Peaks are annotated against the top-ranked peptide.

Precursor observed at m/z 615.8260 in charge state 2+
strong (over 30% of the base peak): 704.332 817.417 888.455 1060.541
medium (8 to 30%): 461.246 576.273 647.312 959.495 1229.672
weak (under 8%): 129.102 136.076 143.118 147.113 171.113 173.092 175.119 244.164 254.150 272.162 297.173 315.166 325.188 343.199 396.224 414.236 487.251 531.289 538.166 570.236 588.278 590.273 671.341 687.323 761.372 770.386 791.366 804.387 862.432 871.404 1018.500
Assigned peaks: 175.119 -> y1 +R, 461.246 -> y5, 576.273 -> y6 +D, 647.312 -> y7 +A, 704.332 -> y8 +G, 817.417 -> y9 +L, 888.455 -> y10 +A, 959.495 -> y11 +A, 1060.541 -> y12 +T, 171.113 -> b2 +AV, 272.162 -> b3 +T, 343.199 -> b4 +A, 414.236 -> b5 +A, 254.150 -> b3-18, 325.188 -> b4-18, 396.224 -> b5-18, 143.118 -> a2, 244.164 -> a3, 173.092 -> int. TA
Interpretation: AVTAALGADGAASR [99%]
Mods: none
Formula: C50H87N17O19
Calculated monoisotopic mass: 1229.6364 Da
Explained intensity: 79%
Bond coverage: 9 of 13
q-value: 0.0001
Protein: tRNA ligase phosphodiesterase domain-containing protein (CHLRE_07g352800v5, A0A2K3DLH3)
Location: 818-831
Measured neutral mass: 1229.637 Da
Residues the ladder does not order: A1-V2, G10-S13

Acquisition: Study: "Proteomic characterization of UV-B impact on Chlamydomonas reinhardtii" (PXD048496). The sample derives from Chlamydomonas reinhardtii. The study examines how UV-B exposure changes the proteome of the green alga Chlamydomonas reinhardtii, with attention to photoprotection and light-harvesting complex proteins. Cells were exposed to UV-B or kept under a UV-B-blocking filter, both under dim white light, for 16 h, in three biological replicates each. Recorded for this sample: material: cells, membrane-enriched pellet; treatment: control (UV-B blocked); time: 16 h; medium: High Salt Medium. Proteolysis was carried out with trypsin. Measurements were performed with Q Exactive HF as the instrument.